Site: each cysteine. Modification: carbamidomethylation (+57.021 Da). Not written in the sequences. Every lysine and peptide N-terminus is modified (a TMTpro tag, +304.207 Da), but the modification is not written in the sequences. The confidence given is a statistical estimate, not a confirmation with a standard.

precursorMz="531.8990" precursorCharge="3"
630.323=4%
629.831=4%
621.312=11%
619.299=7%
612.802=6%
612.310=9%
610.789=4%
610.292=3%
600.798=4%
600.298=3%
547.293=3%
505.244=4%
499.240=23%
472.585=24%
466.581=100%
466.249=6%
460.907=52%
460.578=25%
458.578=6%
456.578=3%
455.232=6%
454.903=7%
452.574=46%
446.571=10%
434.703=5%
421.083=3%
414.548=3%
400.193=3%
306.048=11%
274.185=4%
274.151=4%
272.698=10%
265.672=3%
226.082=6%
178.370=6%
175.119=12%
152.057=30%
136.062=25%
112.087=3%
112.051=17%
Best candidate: S[+79.9663]RS[+79.9663]HDRSER, probability 90%
PTMs: phosphorylation on S1 and phosphorylation on S3
Precursor error: -1.9 ppm
Share of listed intensity explained: 12%
Bond coverage: 3 of 8
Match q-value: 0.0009
Protein match: Luc7-like protein 3 (Luc7l3, Q5SUF2)
Position in protein: 333-341
Order not fixed by the main ion series: S1-S3, H4-D5, R6-E8
Assigned peaks: y1 (175.119); y4 (547.293); y4^2+ (274.151); y6^2+ (400.193); y7-98^2+ (434.703); b2-18 (610.292); b2-98^2+ (265.672); prec-98^3+ (499.240); R-17 immonium (112.087)

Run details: The specimen is from Mus musculus. Peptides were generated by digestion with trypsin. Fragmentation: HCD; instrument: Orbitrap Fusion Lumos.